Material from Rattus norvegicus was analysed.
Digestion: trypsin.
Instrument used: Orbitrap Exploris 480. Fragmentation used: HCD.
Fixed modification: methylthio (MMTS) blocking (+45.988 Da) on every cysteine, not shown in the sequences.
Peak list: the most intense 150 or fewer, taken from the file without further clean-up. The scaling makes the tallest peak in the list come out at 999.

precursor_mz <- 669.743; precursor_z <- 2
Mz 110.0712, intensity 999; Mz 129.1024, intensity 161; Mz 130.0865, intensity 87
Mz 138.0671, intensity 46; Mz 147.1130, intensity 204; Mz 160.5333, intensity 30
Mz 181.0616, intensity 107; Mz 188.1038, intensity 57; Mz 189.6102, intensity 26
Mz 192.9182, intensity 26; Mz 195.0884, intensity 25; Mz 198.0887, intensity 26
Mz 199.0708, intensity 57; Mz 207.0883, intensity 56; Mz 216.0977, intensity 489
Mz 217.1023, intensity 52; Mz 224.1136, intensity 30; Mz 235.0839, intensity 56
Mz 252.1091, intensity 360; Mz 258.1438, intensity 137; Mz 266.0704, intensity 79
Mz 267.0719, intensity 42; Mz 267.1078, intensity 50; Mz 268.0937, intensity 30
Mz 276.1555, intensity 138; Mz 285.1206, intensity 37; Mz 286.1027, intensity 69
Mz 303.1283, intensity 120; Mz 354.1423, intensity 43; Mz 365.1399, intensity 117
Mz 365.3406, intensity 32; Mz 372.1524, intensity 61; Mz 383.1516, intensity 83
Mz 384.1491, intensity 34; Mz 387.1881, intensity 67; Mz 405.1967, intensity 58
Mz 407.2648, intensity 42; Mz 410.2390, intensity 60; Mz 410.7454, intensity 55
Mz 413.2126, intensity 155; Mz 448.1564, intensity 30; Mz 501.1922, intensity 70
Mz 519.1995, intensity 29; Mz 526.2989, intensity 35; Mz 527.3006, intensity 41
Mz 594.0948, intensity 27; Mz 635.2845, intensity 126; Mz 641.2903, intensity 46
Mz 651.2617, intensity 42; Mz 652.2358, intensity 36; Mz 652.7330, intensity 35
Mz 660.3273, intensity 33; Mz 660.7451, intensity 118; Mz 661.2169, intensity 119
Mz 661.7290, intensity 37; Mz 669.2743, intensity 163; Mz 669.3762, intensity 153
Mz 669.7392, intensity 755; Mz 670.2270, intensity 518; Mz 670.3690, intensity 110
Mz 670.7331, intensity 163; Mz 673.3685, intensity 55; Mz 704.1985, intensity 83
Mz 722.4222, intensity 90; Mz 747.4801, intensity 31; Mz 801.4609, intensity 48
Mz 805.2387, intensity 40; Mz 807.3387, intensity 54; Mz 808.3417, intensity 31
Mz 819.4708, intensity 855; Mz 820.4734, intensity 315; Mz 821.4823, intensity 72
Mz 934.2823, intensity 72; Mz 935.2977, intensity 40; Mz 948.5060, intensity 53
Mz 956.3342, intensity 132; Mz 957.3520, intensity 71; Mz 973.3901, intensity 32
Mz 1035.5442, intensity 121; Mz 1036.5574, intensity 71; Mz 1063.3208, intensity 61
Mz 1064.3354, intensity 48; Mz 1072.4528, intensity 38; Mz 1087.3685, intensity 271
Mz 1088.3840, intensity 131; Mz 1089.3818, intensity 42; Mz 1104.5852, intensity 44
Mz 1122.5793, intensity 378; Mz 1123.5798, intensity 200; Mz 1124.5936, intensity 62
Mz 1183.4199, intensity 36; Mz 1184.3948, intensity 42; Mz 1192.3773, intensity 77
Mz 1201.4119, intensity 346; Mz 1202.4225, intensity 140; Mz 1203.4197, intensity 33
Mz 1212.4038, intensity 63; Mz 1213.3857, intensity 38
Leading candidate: HNMCGDTEEEK
Certainty: almost certain
Alternative assignments: nothing close
PTMs: only the fixed ones | Backbone bonds with an ion: 9 of 10 | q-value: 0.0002 | Source protein: Glutathione S-transferase Mu 5 (Gstm5, Q9Z1B2) | Location: 88-98 | Neutral mass: 1337.471 Da | Residues the ladder does not order: G5-D6
Fragment annotation:
* 110.07 = imm. H
* 669.74 = prec++
* 252.11 = b2
* 1201.41 = y10
* 1087.37 = y9
* 147.11 = y1
* 129.10 = y1-H2O
* 1202.42 = y10 13C
* 276.16 = y2
* 258.14 = y2-H2O
* 956.33 = y8
* 635.28 = y5
* 661.22 = prec-NH3++
* 660.75 = prec-H2O++
* 365.14 = b3-H2O
* 130.09 = y1-NH3
* 704.20 = b6
* 383.15 = b3
* 1192.38 = b10
* 934.28 = b8
* 387.19 = y3-H2O
* 1063.32 = b9
* 405.20 = y3
* 235.08 = b2-NH3
* 807.34 = y7
* 1184.39 = y10-NH3
* 805.24 = b7
* 1183.42 = y10-H2O
* 1203.42 = y10 13C2
* 808.34 = y7 13C
* 224.11 = a2
Further peaks fit a co-eluting peptide: SQSSEPPVIHEK (2+, m/z 669.34): b2 216.10, b3 303.13, y3 413.21, y4 526.30, y6 722.42, y7 819.47, y9 1035.54, y10 1122.58